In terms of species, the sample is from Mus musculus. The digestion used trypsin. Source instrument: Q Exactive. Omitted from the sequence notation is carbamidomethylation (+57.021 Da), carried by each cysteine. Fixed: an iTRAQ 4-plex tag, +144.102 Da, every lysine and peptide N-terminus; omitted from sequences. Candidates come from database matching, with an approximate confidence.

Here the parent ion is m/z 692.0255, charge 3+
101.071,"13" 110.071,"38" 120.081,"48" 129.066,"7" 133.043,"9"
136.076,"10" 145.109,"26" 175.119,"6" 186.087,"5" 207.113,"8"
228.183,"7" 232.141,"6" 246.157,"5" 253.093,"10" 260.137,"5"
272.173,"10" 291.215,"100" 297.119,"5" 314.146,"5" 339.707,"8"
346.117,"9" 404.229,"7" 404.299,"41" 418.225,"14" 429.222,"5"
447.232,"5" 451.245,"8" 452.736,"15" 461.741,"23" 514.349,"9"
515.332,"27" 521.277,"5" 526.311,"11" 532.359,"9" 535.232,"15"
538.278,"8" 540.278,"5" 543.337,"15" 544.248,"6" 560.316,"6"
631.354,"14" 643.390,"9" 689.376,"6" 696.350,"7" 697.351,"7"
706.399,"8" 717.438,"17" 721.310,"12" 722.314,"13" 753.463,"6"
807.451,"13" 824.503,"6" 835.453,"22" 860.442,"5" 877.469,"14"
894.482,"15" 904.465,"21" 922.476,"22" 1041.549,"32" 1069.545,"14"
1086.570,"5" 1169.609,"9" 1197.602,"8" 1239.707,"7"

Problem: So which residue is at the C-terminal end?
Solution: It is lysine (K).

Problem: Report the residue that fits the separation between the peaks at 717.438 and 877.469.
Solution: The match is cysteine (C) with carbamidomethylation: gap 160.031, residue mass 160.031.

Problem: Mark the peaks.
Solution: 101.071 immonium Q | 120.081 immonium F | 133.043 immonium C(cam) | 136.076 immonium Y | 145.109 cleaved tag | 186.087 GQ internal | 272.173 b(3) 2+ | 291.215 y(1) | 314.146 GQQ internal | 346.117 QCG internal | 404.299 y(2) | 418.225 b(5) 2+ | 452.736 b(6)-H2O 2+ | 461.741 b(6) 2+ | 514.349 y(3)-H2O | 526.311 b(3)-NH3 | 532.359 y(3) | 543.337 b(3) | 643.390 y(4)-NH3 | 689.376 b(4)-NH3 | 706.399 b(4) | 717.438 y(5) | 860.442 y(6)-NH3 | 877.469 y(6) | 894.482 a(6) | 904.465 b(6)-H2O | 922.476 b(6) | 1041.549 a(7) | 1069.545 b(7) | 1169.609 a(8) | 1197.602 b(8)

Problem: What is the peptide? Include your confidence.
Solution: RLEYESFQCGQQIK
Conf.: near certain

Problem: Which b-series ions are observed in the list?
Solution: b3, b4, b5, b6, b7 and b8.